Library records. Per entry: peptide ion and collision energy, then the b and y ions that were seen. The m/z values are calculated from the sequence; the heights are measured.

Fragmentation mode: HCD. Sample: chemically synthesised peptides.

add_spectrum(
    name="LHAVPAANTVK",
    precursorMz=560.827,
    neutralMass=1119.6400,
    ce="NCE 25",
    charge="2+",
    mz=[147.1128, 246.1812, 251.1503, 322.1874, 330.6950, 347.2289, 350.7030, 387.7165, 421.2558, 438.2403, 461.2718, 487.7745, 504.2853, 518.3085, 532.3090, 589.3456, 603.3461, 660.3828, 700.3988, 774.4257, 799.4672, 870.5043, 875.4734, 974.5418, 1007.5632],
    y=[4, 2, 100, 54, 1, 1, 1, 1, 51, 3, 1, 1, 58, 1, 1, 1, 1, 1, 83, 1, 21, 75, 2, 2, 1],
    ion=["y1", "y2", "b2", "b3", "b7^2", "y3", "y7^2", "b8^2", "b4", "b9^2", "y4", "b10^2", "y10^2", "b5", "y5", "b6", "y6", "b7", "y7", "b8", "y8", "y9", "b9", "b10", "y10"]
)

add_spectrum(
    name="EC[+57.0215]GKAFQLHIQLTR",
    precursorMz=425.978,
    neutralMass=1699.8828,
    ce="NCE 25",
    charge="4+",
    mz=[175.1190, 276.1666, 294.1836, 315.7003, 336.8698, 384.2298, 385.8926, 389.2507, 409.5717, 440.7718, 452.2700, 471.2771, 504.8011, 517.3093, 524.6207, 536.2557, 546.2341, 578.3353, 613.8538, 630.3933, 767.4523, 880.5363],
    y=[17, 8, 1, 5, 2, 18, 6, 15, 1, 33, 8, 100, 27, 18, 29, 2, 1, 21, 42, 18, 7, 2],
    ion=["y1", "y2", "y7^3", "y5^2", "y8^3", "y6^2", "y9^3", "y3", "y10^3", "y7^2", "y11^3", "y12^3", "y8^2", "y4", "y13^3", "b9^2", "b5", "y9^2", "y10^2", "y5", "y6", "y7"]
)

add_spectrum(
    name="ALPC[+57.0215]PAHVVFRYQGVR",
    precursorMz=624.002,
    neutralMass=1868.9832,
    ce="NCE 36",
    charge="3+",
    mz=[175.1190, 185.1284, 331.2088, 512.7880, 562.3222, 622.3307, 630.8516, 666.3702, 714.8966, 794.9119, 843.4383],
    y=[17, 5, 1, 1, 6, 8, 10, 7, 100, 20, 43],
    ion=["y1", "b2", "y3", "y8^2", "y9^2", "y5", "y10^2", "y11^2", "y12^2", "y13^2", "y14^2"]
)

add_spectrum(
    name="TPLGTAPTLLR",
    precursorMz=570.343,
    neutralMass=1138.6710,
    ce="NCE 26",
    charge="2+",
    mz=[175.1190, 199.1077, 288.2030, 300.1974, 312.1918, 369.2133, 470.2609, 471.2926, 519.8190, 541.2980, 599.3875, 670.4246, 771.4723, 828.4938, 941.5778],
    y=[28, 55, 7, 5, 40, 22, 24, 8, 100, 18, 63, 28, 28, 91, 36],
    ion=["y1", "b2", "y2", "y5^2", "b3", "b4", "b5", "y9^2", "y10^2", "b6", "y5", "y6", "y7", "y8", "y9"]
)

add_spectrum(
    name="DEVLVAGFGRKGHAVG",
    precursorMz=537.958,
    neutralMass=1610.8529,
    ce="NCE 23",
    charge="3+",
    mz=[175.1077, 245.0768, 344.1452, 457.2293, 464.7592, 493.2700, 528.7885, 556.2977, 578.3227, 634.8647, 684.3989, 719.3835],
    y=[2, 63, 27, 8, 1, 10, 38, 2, 59, 100, 74, 1],
    ion=["y2", "b2", "b3", "b4", "y9^2", "y10^2", "y11^2", "b5", "y12^2", "y13^2", "y14^2", "b14^2"]
)

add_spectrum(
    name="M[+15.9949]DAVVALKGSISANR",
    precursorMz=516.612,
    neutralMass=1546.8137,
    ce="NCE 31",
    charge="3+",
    mz=[175.1190, 263.0696, 334.1067, 360.1990, 416.7354, 433.1751, 447.2310, 473.2774, 508.7960, 558.3302, 560.3151, 607.8644, 643.3830, 647.3471, 687.3583, 700.8964, 704.3686, 844.4597, 945.5476, 1016.5847],
    y=[10, 28, 26, 5, 31, 9, 21, 17, 42, 65, 11, 33, 34, 16, 9, 22, 100, 8, 9, 11],
    ion=["y1", "b2", "b3", "y3", "y8^2", "b4", "y4", "y9^2", "y10^2", "y11^2", "y5", "y12^2", "y13^2", "y6", "b14^2", "y14^2", "y7", "b8", "y9", "y10"]
)

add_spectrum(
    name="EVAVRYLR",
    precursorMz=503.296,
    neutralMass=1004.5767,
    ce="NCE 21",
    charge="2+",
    mz=[175.1190, 229.1183, 438.7743, 451.2664, 831.4723],
    y=[43, 14, 100, 12, 37],
    ion=["y1", "b2", "y7^2", "y3", "b7"]
)

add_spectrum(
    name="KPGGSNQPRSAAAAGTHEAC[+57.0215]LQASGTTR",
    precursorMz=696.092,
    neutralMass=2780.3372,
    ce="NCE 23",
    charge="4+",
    mz=[175.1190, 226.1550, 434.2358, 521.2678, 530.2695, 532.7613, 573.2837, 592.3049, 596.9627, 650.3063, 665.8121, 688.0010, 720.3635, 726.3711, 730.6871, 754.3661, 783.3768, 794.9006, 833.4476, 852.7371, 859.4219, 885.0880, 993.4782, 1031.4978, 1064.5153, 1193.5579],
    y=[6, 11, 17, 23, 30, 6, 70, 36, 62, 72, 17, 42, 34, 22, 35, 30, 12, 9, 22, 39, 6, 100, 30, 8, 37, 19],
    ion=["y1", "b2", "y4", "y5", "b17^3", "y10^2", "b18^3", "y6", "b19^3", "b20^3", "y12^2", "b21^3", "y7", "b16^2", "b22^3", "b23^3", "b24^3", "b17^2", "y8", "y26^3", "b18^2", "y27^3", "y9", "b21^2", "y10", "y11"]
)

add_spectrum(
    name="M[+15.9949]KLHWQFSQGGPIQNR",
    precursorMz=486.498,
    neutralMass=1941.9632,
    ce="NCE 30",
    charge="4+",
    mz=[175.1190, 276.1376, 289.1619, 314.1823, 342.6930, 358.8445, 417.2205, 420.5378, 420.7129, 494.2471, 526.2806, 530.3045, 537.7631, 599.3165, 601.7924, 627.3573, 630.3032, 658.8138, 684.3787, 712.3599, 741.4002],
    y=[16, 2, 17, 63, 7, 3, 100, 6, 8, 13, 3, 57, 28, 6, 9, 60, 8, 30, 7, 6, 13],
    ion=["y1", "b2", "y2", "y5^2", "y6^2", "b8^3", "y3", "b10^3", "b6^2", "b7^2", "b4", "y4", "b8^2", "y15^3", "b9^2", "y5", "b10^2", "b11^2", "y6", "b5", "y7"]
)